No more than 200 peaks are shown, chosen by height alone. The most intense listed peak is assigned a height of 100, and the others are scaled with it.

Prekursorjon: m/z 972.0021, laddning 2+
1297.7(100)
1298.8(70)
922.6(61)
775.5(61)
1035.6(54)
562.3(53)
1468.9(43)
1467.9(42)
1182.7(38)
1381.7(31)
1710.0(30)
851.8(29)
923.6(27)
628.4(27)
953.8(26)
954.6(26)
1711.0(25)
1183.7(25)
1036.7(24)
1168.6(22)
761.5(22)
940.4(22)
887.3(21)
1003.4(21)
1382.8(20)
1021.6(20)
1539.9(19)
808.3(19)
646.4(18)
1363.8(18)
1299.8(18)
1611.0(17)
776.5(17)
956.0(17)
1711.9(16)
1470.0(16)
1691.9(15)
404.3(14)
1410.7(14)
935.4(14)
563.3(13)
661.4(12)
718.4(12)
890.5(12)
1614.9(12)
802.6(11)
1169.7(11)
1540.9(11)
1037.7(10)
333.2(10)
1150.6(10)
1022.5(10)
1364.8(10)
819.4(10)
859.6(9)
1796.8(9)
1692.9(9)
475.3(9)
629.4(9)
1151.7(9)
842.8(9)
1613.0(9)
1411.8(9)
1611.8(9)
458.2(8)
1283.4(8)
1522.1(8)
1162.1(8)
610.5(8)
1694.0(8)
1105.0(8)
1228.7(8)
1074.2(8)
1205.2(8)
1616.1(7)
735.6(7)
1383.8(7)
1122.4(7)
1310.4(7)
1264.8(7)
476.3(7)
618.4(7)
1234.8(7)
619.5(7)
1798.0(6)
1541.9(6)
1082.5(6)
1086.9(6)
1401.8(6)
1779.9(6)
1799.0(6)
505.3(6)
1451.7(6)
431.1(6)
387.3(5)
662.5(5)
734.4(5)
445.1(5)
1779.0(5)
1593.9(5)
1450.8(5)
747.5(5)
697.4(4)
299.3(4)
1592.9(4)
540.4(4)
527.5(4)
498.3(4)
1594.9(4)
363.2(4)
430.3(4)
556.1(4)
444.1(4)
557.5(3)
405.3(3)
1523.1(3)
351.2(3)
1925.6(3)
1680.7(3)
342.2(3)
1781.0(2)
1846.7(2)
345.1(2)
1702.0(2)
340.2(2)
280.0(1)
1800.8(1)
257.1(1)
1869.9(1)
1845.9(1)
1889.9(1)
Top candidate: GLASFGIDFLM[+15.9949]GGVSAAVSK (0.99)
PTMs: oxidation on M11; Theoretical neutral mass: 1941.9870 Da; Precursor mass error: +1.4 ppm; Matched intensity: 70%; Cleavages seen: 18 of 19; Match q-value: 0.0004; Measured neutral mass: 1941.990 Da; Residues the ladder does not order: G1-L2
Peaks accounted for:
| m/z | ion |
|---|---|
| 333.2 | y3 |
| 404.3 | y4 |
| 475.3 | y5 |
| 562.3 | y6 |
| 661.4 | y7 |
| 718.4 | y8 |
| 775.5 | y9 |
| 922.6 | y10 |
| 1035.6 | y11 |
| 1182.7 | y12 |
| 1297.7 | y13 |
| 1410.7 | y14 |
| 1467.9 | y15 |
| 734.4 | y15²⁺ |
| 1614.9 | y16 |
| 1702.0 | y17 |
| 887.3 | y18²⁺ |
| 476.3 | b5 |
| 646.4 | b7 |
| 761.5 | b8 |
| 1021.6 | b10 |
| 1168.6 | b11 |
| 1381.7 | b14 |
| 1468.9 | b15 |
| 1539.9 | b16 |
| 1611.0 | b17 |
| 1710.0 | b18 |
| 1796.8 | b19 |
| 387.3 | y4-NH3 |
| 628.4 | b7-H2O |
| 890.5 | b9-H2O |
| 1150.6 | b11-H2O |
| 1264.8 | b13-H2O |
| 1451.7 | b15-NH3 |
| 1592.9 | b17-H2O |
| 1691.9 | b18-H2O |
| 1779.0 | b19-H2O |
| 505.3 | a6 |
| 618.4 | a7 |
| 458.2 | b5-H2O or y5-NH3 |
| 405.3 | y4 13C |
| 563.3 | y6 13C |
| 629.4 | b7-H2O 13C |
| 662.5 | y7 13C |
| 776.5 | y9 13C |
| 923.6 | y10 13C |
| 1022.5 | b10 13C |
| 1036.7 | y11 13C |
| 1151.7 | b11-H2O 13C |
| 1169.7 | b11 13C |
| 1183.7 | y12 13C |
| 1298.8 | y13 13C |
| 1382.8 | b14 13C |
| 1411.8 | y14 13C |
| 1470.0 | b15 13C |
| 1540.9 | b16 13C |
| 1611.8 | b17 13C |
| 1616.1 | y16 13C |
| 1692.9 | b18-H2O 13C |
| 1711.0 | b18 13C |
| 1779.9 | b19-H2O 13C |
| 1798.0 | b19 13C |

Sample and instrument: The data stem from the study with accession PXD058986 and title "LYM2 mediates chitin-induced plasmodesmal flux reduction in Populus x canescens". The sample under study is from Populus tremula x Populus alba. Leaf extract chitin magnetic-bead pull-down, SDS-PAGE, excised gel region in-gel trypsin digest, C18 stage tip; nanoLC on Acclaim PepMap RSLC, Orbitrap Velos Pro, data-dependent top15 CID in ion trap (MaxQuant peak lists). Experimental condition: strain: INRA 717-1B4; material: leaf; extract: chitin bead affinity pull-down, SDS-PAGE gel slice in-gel tryptic digest. The proteins were cleaved with trypsin. Mass spectrometer used: LTQ Orbitrap Velos. MS2 resolution: low (0.5 m/z tolerance).